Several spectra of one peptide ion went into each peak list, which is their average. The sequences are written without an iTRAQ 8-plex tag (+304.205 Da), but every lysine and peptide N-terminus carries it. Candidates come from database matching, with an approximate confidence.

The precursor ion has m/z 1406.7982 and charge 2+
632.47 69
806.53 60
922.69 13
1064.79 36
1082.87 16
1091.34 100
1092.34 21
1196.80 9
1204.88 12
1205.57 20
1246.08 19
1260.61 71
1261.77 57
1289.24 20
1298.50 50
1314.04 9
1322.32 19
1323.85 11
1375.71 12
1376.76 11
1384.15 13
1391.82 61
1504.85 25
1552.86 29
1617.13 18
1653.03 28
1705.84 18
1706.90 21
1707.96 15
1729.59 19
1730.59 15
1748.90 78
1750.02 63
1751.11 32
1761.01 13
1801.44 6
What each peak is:
y7 806.53
y11 1260.61
y12 1391.82
y13 1504.85
y15 1748.90
y16 2+ 1091.34
y18 2+ 1205.57
b3 632.47
b4 1064.79
b8 1552.86
y11 13C 1261.77
y15 13C 1750.02
Peptide matches:
  VLDKPFLMPIEDVFSIQGR: strong
PTMs: only the fixed ones
Intensity explained: 61%
Protein match: Elongation factor Tu, mitochondrial (TUFA, Q9ZT91)
Protein positions: 263-281
Protein's organism: Arabidopsis thaliana
Residues whose order the peaks leave open: L2-D3, P5-F6, P9-D12, V13-R19

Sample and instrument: organism=Arabidopsis thaliana. The method of fragmentation was CID. Fragment m/z values are accurate only to about 0.5.